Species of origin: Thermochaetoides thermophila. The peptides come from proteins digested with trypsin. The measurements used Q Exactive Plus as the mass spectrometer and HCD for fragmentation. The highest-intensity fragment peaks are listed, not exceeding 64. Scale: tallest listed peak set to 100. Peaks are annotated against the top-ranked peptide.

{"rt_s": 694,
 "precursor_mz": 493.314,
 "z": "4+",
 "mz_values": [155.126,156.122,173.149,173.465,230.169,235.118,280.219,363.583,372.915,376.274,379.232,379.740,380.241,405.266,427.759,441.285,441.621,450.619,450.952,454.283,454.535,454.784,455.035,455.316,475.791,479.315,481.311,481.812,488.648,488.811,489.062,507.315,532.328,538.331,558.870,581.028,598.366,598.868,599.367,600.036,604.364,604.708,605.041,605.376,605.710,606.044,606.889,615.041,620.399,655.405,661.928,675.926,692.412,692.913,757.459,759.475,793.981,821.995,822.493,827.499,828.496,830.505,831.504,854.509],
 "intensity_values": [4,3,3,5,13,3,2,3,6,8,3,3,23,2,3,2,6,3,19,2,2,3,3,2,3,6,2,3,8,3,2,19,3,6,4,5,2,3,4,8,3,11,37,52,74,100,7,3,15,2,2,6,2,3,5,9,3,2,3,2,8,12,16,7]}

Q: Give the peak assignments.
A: 376.274 (y1), 507.315 (y2), 620.399 (y3), 757.459 (y4), 379.232 (y4++), 854.509 (y5), 427.759 (y5++), 692.412 (y8++), 759.475 (b3), 380.241 (b3++), 558.870 (b4++), 372.915 (b4+++), 405.266 (b5+++), 675.926 (b6++), 450.952 (b6+++), 488.648 (b7+++), 532.328 (b8+++), 488.811 (prec-H2O++++), 489.062 (prec-NH3++++), 230.169 (tag ion), 692.913 (y8++ isotope)

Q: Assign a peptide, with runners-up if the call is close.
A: [TMT6plex]-K[TMT6plex]GDK[TMT6plex]PHLMK[TMT6plex]
Confidence in the match: very high

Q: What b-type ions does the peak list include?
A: b3, b4, b5, b6, b7 and b8.

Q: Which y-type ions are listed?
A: y1, y2, y3, y4, y5 and y8.

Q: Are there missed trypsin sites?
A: 1 found, after K1.